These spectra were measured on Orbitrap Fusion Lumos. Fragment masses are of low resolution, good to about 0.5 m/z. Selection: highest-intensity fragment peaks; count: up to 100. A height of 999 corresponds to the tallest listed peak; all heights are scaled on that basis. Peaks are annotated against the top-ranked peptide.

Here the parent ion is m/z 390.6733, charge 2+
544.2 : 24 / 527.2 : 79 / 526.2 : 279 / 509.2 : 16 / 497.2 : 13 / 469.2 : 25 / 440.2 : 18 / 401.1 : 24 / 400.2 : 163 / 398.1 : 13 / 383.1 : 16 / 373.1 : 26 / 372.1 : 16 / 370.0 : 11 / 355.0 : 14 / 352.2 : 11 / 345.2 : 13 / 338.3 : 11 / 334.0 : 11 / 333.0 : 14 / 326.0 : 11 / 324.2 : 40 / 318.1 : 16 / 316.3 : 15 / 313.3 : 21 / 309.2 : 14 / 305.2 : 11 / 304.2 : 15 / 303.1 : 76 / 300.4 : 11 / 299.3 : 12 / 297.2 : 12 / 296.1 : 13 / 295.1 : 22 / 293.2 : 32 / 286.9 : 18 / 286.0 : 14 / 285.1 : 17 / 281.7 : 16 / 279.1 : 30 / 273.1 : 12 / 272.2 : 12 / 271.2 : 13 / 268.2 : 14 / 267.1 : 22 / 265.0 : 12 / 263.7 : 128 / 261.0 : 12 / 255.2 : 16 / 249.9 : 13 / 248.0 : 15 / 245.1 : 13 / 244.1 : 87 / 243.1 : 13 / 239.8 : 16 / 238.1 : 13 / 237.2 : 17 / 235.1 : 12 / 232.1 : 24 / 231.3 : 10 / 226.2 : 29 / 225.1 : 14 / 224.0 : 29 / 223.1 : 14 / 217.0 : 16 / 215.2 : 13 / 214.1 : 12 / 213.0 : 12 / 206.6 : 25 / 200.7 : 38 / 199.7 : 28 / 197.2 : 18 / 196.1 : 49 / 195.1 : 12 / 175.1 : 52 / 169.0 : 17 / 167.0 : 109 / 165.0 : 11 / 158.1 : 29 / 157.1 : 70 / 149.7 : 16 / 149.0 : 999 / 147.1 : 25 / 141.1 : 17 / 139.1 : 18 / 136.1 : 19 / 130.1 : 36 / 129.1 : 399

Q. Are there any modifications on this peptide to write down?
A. Yes. Modification entry: phosphorylation on S4.

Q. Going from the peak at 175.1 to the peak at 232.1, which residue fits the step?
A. Subtraction gives 57.0, which matches the residue mass of glycine (G) (57.0).

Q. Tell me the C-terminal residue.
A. R (arginine).

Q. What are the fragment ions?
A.
175.1 y1 +R
232.1 y2 +G
303.1 y3 +A
400.2 y4 +P
469.2 y5-H3PO4
526.2 y6-H3PO4
263.7 y6-H3PO4²⁺
196.1 b3-H2O
129.1 a2
401.1 y4 13C
527.2 y6-H3PO4 13C

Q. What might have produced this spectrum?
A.
1) GVGS[+79.9663]PAGR [99%]

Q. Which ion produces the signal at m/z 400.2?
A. You are looking at y4 at m/z 400.2, which corresponds to the last 4 residues (PAGR), charge 1+.

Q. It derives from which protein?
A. Histone-lysine N-methyltransferase NSD2 (Nsd2, Q8BVE8), residues 434 to 441.

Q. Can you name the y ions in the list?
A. y1, y2, y3 and y4.